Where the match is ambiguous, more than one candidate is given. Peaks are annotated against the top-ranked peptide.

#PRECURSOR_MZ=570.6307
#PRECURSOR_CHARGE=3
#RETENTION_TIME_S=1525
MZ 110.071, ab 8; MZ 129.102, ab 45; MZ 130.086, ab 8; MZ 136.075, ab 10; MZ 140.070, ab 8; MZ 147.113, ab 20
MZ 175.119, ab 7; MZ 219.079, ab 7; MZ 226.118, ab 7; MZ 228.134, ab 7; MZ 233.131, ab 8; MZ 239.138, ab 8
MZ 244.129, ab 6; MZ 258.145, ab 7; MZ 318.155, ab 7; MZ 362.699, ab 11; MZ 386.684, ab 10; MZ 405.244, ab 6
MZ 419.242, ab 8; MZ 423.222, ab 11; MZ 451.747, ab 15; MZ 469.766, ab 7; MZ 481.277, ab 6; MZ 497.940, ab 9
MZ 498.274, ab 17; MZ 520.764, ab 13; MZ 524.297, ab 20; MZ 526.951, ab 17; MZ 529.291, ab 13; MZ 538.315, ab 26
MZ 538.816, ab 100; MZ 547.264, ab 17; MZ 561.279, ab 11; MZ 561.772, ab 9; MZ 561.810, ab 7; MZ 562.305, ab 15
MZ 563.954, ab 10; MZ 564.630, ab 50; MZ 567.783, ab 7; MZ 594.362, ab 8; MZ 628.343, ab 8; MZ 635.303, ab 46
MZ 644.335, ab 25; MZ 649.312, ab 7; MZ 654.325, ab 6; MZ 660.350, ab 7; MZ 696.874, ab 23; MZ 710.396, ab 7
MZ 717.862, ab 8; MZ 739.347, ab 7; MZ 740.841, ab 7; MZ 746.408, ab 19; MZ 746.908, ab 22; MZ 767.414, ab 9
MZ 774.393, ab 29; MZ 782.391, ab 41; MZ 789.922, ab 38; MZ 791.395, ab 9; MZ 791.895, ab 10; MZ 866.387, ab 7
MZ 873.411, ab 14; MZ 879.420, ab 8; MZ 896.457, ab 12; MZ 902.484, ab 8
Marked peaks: 564.630 is precursor-H2O 3+; 635.303 is y5; 129.102 is y1-H2O; 782.391 is b13 2+; 789.922 is y13 2+; 644.335 is b11 2+; 696.874 is y11 2+; 746.908 is y12 2+ M+1; 147.113 is y1; 746.408 is y12 2+; 526.951 is y13 3+; 873.411 is y7; 529.291 is b9-H2O 2+; 362.699 is b6 2+; 423.222 is y3; 386.684 is y6 2+; 497.940 is y12 3+; 628.343 is y10 2+; 419.242 is b7 2+; 130.086 is y1-NH3; 110.071 is imm H; 717.862 is b12 2+; 469.766 is b8 2+; 219.079 is b2; 318.155 is y5 2+; 258.145 is y2-H2O
Best hit: MSVHRIITHPDFEK
Confidence: almost certain, 99%
Modified residues: none | Mass error: -1.0 ppm | Matched intensity: 50% | Cleavages seen: 11 of 13 | Residues the ladder does not order: R5-I6, P10-D11

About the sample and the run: The method of fragmentation was HCD. The peptides are synthetic standards.